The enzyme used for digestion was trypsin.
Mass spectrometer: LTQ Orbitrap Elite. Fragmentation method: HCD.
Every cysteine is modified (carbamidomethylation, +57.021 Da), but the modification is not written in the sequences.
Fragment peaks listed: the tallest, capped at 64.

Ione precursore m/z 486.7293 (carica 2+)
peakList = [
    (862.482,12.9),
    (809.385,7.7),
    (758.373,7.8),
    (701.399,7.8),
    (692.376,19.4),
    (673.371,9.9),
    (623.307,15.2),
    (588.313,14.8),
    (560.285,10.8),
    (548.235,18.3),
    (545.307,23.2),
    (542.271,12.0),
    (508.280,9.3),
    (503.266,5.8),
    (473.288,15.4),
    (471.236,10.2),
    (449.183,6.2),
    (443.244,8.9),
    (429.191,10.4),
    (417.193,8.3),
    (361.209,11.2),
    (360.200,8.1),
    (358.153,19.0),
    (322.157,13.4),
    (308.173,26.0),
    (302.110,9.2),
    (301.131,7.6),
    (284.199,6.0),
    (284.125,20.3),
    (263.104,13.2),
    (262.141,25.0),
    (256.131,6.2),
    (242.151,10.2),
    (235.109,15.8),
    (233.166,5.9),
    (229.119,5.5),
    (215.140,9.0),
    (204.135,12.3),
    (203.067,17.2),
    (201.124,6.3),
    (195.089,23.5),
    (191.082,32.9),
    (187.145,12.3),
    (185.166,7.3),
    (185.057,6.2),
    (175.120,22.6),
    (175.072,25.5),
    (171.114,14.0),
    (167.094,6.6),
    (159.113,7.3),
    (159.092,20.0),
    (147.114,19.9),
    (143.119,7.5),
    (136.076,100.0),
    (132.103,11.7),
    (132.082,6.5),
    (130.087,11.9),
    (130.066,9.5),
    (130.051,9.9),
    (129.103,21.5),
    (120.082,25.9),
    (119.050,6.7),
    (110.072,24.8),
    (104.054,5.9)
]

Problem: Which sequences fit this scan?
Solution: YWDFVDK (0.99)

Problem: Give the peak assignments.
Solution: immonium F = 120.082 | y1-H2O = 129.103 | y1-NH3 = 130.087 | immonium Y = 136.076 | y1 = 147.114 | immonium W = 159.092 | y2 = 262.141 | a2 = 322.157 | y3 = 361.209 | int. WDF = 449.183 | y4 = 508.280 | y5 = 623.307 | y6 = 809.385

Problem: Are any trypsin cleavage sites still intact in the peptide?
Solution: No missed cleavages.